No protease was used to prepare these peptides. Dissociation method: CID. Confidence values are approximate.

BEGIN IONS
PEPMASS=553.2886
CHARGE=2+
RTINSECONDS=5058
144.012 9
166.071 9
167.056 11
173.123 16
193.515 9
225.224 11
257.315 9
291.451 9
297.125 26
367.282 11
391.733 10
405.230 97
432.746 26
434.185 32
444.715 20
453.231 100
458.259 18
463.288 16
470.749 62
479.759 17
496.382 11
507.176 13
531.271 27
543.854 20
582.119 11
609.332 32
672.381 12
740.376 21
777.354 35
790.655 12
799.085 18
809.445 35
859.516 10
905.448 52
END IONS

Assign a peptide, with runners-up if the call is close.
TVKETIHMF (confident, 99%)

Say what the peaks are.
297.125  y2
434.185  y3
777.354  y6
905.448  y7
453.231  y7(2+)
458.259  b4
672.381  b6
809.445  b7
405.230  b7(2+)
470.749  b8(2+)
444.715  y7-NH3(2+)